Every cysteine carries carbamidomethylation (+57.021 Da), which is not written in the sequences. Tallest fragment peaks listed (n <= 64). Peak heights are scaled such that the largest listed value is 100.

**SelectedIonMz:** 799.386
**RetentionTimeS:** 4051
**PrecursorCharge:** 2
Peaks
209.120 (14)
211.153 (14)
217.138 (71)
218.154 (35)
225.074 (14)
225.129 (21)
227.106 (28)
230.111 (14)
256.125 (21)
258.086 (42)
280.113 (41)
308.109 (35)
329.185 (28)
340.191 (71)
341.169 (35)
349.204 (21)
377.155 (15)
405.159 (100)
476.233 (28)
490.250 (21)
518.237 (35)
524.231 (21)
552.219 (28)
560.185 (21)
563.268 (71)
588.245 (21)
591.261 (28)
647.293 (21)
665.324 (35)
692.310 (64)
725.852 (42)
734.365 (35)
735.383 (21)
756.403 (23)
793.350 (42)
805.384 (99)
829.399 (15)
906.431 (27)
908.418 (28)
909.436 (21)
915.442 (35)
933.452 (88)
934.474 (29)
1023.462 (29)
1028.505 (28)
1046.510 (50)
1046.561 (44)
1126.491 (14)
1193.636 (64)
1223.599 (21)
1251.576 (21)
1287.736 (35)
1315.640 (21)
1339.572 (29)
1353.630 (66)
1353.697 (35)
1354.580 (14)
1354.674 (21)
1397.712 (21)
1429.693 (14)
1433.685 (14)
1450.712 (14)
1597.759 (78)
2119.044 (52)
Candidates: {"FPCFIQLESEEAK": "confident, 99%"}
Mods: only the fixed ones
Explained intensity: 42%
Cleavages seen: 10 of 12
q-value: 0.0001
Measured neutral mass: 1596.757 Da
Assigned peaks:
476.23 → y4
563.27 → y5
692.31 → y6
805.38 → y7
933.45 → y8
1353.63 → y11
1450.71 → y12
725.85 → y12^2
405.16 → b3
552.22 → b4
665.32 → b5
1251.58 → b10
329.19 → y3-18
915.44 → y8-18
1433.69 → y12-17
647.29 → b5-18
217.14 → a2
524.23 → a4
1597.76 → prec

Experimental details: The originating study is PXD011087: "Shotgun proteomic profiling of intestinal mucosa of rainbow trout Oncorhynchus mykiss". The sample is from Oncorhynchus mykiss. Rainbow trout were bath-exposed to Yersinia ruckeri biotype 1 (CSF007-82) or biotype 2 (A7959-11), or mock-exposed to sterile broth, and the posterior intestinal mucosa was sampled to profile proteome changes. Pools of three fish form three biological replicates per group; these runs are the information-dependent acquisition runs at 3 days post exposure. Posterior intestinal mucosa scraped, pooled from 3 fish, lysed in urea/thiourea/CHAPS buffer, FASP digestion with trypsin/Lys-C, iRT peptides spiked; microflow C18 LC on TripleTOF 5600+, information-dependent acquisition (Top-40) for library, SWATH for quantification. The sample was digested using trypsin. The instrument was TripleTOF 5600.